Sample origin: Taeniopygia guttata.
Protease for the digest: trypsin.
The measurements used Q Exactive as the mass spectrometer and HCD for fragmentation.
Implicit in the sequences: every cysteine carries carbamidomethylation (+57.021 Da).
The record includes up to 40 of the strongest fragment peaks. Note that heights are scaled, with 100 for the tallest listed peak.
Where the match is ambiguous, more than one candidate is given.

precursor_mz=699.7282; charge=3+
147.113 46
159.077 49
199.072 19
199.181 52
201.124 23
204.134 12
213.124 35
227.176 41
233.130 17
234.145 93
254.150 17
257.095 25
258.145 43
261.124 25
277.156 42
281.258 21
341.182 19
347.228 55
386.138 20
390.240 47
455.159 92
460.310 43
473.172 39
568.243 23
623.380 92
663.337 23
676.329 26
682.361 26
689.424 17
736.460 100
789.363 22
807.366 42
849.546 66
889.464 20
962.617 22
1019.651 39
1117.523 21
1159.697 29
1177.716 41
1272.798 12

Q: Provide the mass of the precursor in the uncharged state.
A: It comes to 2096.163 Da, via (m/z − 1.00728) × 3.

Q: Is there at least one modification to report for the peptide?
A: No modification to report.

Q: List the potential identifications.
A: TGVTGPYMLGTGLLLYLLSK
How sure: near certain
Other possibilities: none in contention

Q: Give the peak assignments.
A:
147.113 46 y1
159.077 49 b2
199.072 19 unknown
199.181 52 LL-CO internal
201.124 23 VT internal
204.134 12 unknown
213.124 35 unknown
227.176 41 LL internal
233.130 17 PY-CO internal
234.145 93 y2
254.150 17 unknown
257.095 25 unknown
258.145 43 b3
261.124 25 PY internal
277.156 42 LY internal
281.258 21 unknown
341.182 19 b4-H2O
347.228 55 y3
386.138 20 unknown
390.240 47 LLY internal
455.159 92 unknown
460.310 43 y4
473.172 39 unknown
568.243 23 unknown
623.380 92 y5
663.337 23 unknown
676.329 26 b7
682.361 26 unknown
689.424 17 unknown
736.460 100 y6
789.363 22 b8-H2O
807.366 42 b8
849.546 66 y7
889.464 20 unknown
962.617 22 y8
1019.651 39 y9
1117.523 21 b12-H2O
1159.697 29 y11-H2O
1177.716 41 y11
1272.798 12 y12-H2O

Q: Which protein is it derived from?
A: ATP synthase subunit b (A0A674HUK9), residues 69 to 88; the same sequence is also encoded elsewhere (other genes: 4).

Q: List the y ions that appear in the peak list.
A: y1, y2, y3, y4, y5, y6, y7, y8, y9 and y11.

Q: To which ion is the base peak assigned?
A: m/z 736.460 = y6; the last 6 residues (LYLLSK), charge 1+.

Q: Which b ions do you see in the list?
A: b2, b3, b7 and b8.